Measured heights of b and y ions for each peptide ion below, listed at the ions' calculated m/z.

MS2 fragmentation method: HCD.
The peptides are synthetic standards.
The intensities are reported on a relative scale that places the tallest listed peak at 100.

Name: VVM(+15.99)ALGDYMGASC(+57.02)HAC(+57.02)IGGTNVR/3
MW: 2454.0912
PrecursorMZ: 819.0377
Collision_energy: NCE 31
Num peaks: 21
175.119 57 y1
199.144 49 b2
274.187 2 y2
346.180 100 b3
388.230 7 y3
417.217 48 b4
530.301 19 b5
546.299 16 y5
587.322 7 b6
603.321 89 y6
702.349 8 b7
716.405 24 y7
754.820 3 b14^2
790.339 1 b15^2
865.412 2 b8
934.895 62 y17^2
983.918 4 b19^2
1053.474 3 b10
1055.467 2 y20^2
1211.543 1 b12
1371.574 3 b13

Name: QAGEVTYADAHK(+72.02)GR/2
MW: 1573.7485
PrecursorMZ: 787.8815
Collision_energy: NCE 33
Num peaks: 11
175.119 100 y1
232.140 14 y2
495.244 11 y8^2
545.767 13 y9^2
640.353 26 y5
749.346 11 b7
755.379 19 y6
826.417 33 y7
989.480 50 y8
1090.528 79 y9
1189.596 24 y10

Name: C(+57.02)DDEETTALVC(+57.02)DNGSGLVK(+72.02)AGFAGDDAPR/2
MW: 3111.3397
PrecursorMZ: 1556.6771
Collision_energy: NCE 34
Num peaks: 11
175.119 40 y1
272.172 46 y2
343.209 100 y3
458.236 58 y4
630.284 34 y6
701.321 39 y7
848.390 13 y8
905.411 50 y9
976.448 37 y10
1176.564 12 y11
1818.862 28 y18

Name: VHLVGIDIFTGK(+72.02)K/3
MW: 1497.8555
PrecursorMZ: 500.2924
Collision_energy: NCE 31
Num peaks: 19
147.113 49 y1
237.135 35 b2
253.153 6 y4^2
326.687 12 y5^2
347.229 12 y2
350.219 41 b3
367.713 9 b7^2
404.250 47 y3
424.255 1 b8^2
449.287 21 b4
505.298 68 y4
506.309 57 b5
619.393 25 b6
652.366 100 y5
734.420 59 b7
765.451 2 y6
847.504 22 b8
880.477 6 y7
994.572 2 b9

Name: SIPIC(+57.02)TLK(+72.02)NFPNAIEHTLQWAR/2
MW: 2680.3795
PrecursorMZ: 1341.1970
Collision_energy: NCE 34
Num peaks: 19
175.119 19 y1
201.123 10 b2
246.156 7 y2
298.176 11 b3
411.260 4 b4
432.235 12 y3
560.294 8 y4
673.378 9 y5
774.426 15 y6
911.485 25 y7
1040.527 25 y8
1153.611 10 y9
1224.648 9 y10
1254.141 6 b21^2
1338.691 8 y11
1435.744 100 y12
1582.812 22 y13
1696.855 27 y14
1896.972 8 y15

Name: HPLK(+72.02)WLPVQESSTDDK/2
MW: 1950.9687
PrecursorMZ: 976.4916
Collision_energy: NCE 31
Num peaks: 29
147.113 14 y1
235.119 100 b2
262.140 25 y2
348.203 4 b3
377.167 10 y3
478.214 11 y4
548.319 9 b4
553.254 1 y10^2
565.246 12 y5
650.856 1 b10^2
652.278 18 y6
734.398 8 b5
781.321 8 y7
847.482 19 b6
907.962 8 y15^2
909.380 5 y8
1008.448 6 y9
1043.604 4 b8
1105.501 51 y10
1171.662 3 b9
1218.585 15 y11
1300.705 1 b10
1387.737 3 b11
1404.664 9 y12
1604.780 6 y13
1690.844 3 b14
1717.864 6 y14
1805.870 1 b15
1814.917 1 y15

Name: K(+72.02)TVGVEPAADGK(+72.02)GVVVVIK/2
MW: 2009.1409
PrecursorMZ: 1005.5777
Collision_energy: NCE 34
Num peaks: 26
147.113 17 y1
260.197 22 y2
302.171 47 b2
359.265 17 y3
401.239 26 b3
458.261 30 b4
458.334 20 y4
557.329 13 b5
557.402 21 y5
656.471 6 y6
662.895 13 y13^2
677.846 4 b13^2
686.372 10 b6
713.492 19 y7
913.608 4 y8
970.630 36 y9
1040.526 3 b10
1085.656 16 y10
1156.694 11 y11
1227.731 7 y12
1324.783 100 y13
1354.685 3 b13
1453.826 28 y14
1552.895 4 y15
1609.916 17 y16
1708.984 4 y17

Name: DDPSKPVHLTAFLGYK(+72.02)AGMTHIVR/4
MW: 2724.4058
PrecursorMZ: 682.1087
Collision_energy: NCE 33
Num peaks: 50
175.119 17 y1
231.061 14 b2
262.669 7 y4^2
274.187 12 y2
313.193 14 y5^2
328.114 3 b3
364.189 3 b10^3
378.713 2 y6^2
387.271 13 y3
407.224 10 y7^2
415.146 3 b4
438.714 27 b8^2
442.742 10 y8^2
473.259 2 y12^3
495.256 6 b9^2
524.330 19 y4
542.800 18 y9^2
545.780 11 b10^2
581.299 16 b11^2
624.332 10 y10^2
625.378 34 y5
652.843 22 y11^2
654.833 11 b12^2
709.385 11 y12^2
711.375 8 b13^2
728.398 3 y19^3
739.362 8 b7
739.886 11 b14^2
756.419 11 y6
782.919 9 y13^2
813.440 92 y7
818.437 10 y14^2
821.417 9 b15^2
832.458 2 y22^3
868.961 8 y15^2
876.421 10 b8
884.477 100 y8
921.475 2 b16^2
985.505 2 b18^2
989.505 2 b9
1084.593 29 y9
1092.093 3 y19^2
1161.590 3 b11
1247.656 8 y10
1304.678 30 y11
1305.697 18 y23^2
1308.658 2 b12
1417.762 6 y12
1478.764 2 b14
1564.830 2 y13

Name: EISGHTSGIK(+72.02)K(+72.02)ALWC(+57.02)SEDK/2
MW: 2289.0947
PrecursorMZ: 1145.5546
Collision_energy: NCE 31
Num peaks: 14
147.113 31 y1
262.140 22 y2
330.166 17 b3
391.182 5 y3
478.214 13 y4
524.246 71 b5
625.294 100 b6
712.326 12 b7
769.348 55 b8
824.324 7 y6
980.975 11 y16^2
1082.548 24 b10
1282.664 24 b11
1353.701 41 b12

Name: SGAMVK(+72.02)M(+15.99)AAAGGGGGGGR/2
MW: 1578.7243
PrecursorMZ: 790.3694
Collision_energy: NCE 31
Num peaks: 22
145.061 9 b2
175.119 10 y1
216.098 40 b3
289.162 5 y3
347.138 18 b4
403.205 8 y5
446.207 24 b5
460.226 5 y6
517.248 17 y7
567.770 2 y13^2
574.269 23 y8
617.304 4 y14^2
645.306 35 y9
646.323 25 b6
716.343 53 y10
787.381 100 y11
934.416 44 y12
935.432 22 b9
1006.470 8 b10
1120.513 3 b12
1134.532 47 y13
1405.620 2 b17

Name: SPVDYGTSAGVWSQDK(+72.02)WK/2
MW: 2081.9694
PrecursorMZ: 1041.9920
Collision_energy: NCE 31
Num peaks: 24
147.113 38 y1
185.092 100 b2
284.160 29 b3
333.192 28 y2
399.187 63 b4
533.308 6 y3
562.251 53 b5
619.272 40 b6
648.335 24 y4
720.320 15 b7
761.370 17 y13^2
807.352 5 b8
863.426 78 y6
878.389 43 b9
935.411 7 b10
1034.479 22 b11
1049.505 65 y7
1148.573 8 y8
1205.595 29 y9
1276.632 18 y10
1363.664 15 y11
1435.649 7 b14
1464.712 16 y12
1521.733 19 y13